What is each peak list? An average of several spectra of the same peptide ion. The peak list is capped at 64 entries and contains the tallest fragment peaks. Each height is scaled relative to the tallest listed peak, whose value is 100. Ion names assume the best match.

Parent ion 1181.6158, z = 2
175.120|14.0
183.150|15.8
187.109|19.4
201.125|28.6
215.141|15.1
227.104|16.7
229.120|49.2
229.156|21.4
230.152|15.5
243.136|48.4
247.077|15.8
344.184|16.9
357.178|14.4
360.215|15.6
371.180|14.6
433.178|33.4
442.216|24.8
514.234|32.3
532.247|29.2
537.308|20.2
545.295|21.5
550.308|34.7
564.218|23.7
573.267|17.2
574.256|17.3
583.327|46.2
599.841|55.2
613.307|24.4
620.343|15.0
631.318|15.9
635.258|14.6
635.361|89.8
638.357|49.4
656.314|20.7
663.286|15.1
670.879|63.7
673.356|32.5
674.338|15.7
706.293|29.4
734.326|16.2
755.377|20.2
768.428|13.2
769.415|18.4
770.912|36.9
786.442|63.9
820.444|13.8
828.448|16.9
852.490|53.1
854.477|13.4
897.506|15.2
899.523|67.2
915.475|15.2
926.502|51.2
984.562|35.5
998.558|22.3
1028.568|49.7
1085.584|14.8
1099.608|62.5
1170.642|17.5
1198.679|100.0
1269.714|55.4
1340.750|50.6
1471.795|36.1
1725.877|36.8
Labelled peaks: 1198.679 is b11 | 635.361 is b12 2+ | 899.523 is b8 | 786.442 is b7 | 670.879 is b13 2+ | 1099.608 is b10 | 1269.714 is b12 | 599.841 is b11 2+ | 1340.750 is b13 | 1028.568 is b9 | 229.120 is internal VE | 243.136 is y2-H2O | 770.912 is b15-H2O 2+ | 1471.795 is b14 | 433.178 is internal SVMD | 673.356 is b6 | 201.125 is b2 | 545.295 is b5 | 187.109 is internal SV | 769.415 is b7-NH3 | 247.077 is internal MD | 360.215 is y3 | 230.152 is internal TK | 215.141 is internal IT | 357.178 is internal DQI | 820.444 is b16-H2O 2+ | 768.428 is b7-H2O
Matches:
  SITKDQIIEAVAAMSVMDVVEL	almost certain, 99%
Matched intensity: 55%
Cleavages seen: 12 of 21
Protein match: Large ribosomal subunit protein bL12 (rplL, P0A7K2)
Species: Escherichia coli

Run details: Sample from Escherichia coli. Fragmentation by HCD.